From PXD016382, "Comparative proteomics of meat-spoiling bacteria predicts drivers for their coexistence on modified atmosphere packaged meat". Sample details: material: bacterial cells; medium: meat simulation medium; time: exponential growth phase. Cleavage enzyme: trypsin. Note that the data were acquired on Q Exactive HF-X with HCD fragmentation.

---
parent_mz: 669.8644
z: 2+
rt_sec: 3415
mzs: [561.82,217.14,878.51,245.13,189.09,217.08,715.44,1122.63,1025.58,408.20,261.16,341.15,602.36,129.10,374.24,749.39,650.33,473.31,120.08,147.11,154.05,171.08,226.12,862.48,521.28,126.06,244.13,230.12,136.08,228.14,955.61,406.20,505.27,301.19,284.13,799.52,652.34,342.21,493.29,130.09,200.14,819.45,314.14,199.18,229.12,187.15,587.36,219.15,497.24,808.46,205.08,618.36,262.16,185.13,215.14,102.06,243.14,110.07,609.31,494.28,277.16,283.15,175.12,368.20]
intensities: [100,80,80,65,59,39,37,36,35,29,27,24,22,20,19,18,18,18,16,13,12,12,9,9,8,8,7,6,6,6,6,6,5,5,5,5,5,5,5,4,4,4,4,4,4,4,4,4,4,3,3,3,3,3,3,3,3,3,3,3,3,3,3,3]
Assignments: 561.82 is y9^2+, 217.14 is internal PF-28, 878.51 is y7, 245.13 is internal PF, 189.09 is a2, 217.08 is b2, 715.44 is y6, 1122.63 is y9, 1025.58 is y8, 408.20 is internal PFY, 261.16 is y2, 602.36 is y5, 129.10 is y1-18, 374.24 is y3, 749.39 is internal PFYLEV, 650.33 is internal PFYLE, 473.31 is y4, 120.08 is imm. F, 147.11 is y1, 521.28 is internal PFYL, 244.13 is y2-17, 136.08 is imm. Y, 228.14 is internal LN, 406.20 is internal YLE, 505.27 is internal YLEV, 342.21 is internal LEV, 130.09 is y1-17, 200.14 is internal LN-28, 314.14 is b3, 229.12 is internal EV, 102.06 is imm. E, 277.16 is internal YL
Matches:
  SEPFYLEVLNK - 90%
Modified residues: none | Chemical formula: C63H95N13O19 | Theoretical neutral mass: 1337.6867 Da | Precursor error: +20.5 ppm | Backbone bonds with an ion: 9 of 10 | Taxon: Carnobacterium maltaromaticum